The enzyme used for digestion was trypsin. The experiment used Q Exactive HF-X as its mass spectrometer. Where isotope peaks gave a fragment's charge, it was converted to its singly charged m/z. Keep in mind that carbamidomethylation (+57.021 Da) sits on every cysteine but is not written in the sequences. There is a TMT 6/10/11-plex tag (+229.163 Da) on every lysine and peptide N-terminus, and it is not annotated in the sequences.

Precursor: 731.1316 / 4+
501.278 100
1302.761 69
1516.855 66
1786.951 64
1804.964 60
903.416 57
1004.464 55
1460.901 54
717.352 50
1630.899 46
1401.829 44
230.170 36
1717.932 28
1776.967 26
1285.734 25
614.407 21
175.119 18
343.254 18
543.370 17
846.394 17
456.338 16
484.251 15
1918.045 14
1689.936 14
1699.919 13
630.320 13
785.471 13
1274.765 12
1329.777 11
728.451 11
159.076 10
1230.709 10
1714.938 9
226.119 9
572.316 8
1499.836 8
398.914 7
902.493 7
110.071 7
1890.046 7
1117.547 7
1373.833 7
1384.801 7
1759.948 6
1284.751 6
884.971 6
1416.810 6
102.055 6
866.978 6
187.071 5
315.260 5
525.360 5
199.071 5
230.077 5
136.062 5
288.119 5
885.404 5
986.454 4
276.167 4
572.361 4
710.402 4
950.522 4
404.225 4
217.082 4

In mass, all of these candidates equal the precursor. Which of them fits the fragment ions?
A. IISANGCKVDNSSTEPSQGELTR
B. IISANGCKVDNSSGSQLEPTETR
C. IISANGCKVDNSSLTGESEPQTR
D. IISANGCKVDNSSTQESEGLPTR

Option C, IISANGCKVDNSSLTGESEPQTR. Matched b and y fragment ions: 15 for A, 15 for B, 23 for C and 15 for D.

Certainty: firm
What each peak is: imm E 102.055 | SA internal 159.076 | y1 175.119 | GE internal 187.071 | ES-18 internal 199.071 | ES internal 217.082 | PQ internal 226.119 | DN internal 230.077 | cleaved tag 230.170 | y2 276.167 | TGE internal 288.119 | a1 315.260 | b1 343.254 | y3 404.225 | b2 456.338 | y4-17 484.251 | y4 501.278 | b3-18 525.360 | b3 543.370 | KVD internal 572.361 | b4 614.407 | y5 630.320 | y6 717.352 | b5 728.451 | b6 785.471 | y7 846.394 | y8-18 885.404 | y8 903.416 | b14-18^2 950.522 | y9-18 986.454 | y9 1004.464 | y10 1117.547 | a8 1274.765 | b8-18 1284.751 | b8-17 1285.734 | b8 1302.761 | a9 1373.833 | b9-17 1384.801 | b9 1401.829 | b10-17 1499.836 | b10 1516.855 | b11 1630.899 | a12 1689.936 | b12-18 1699.919 | b12 1717.932 | a13 1776.967 | b13-18 1786.951 | b13 1804.964 | a14 1890.046 | b14 1918.045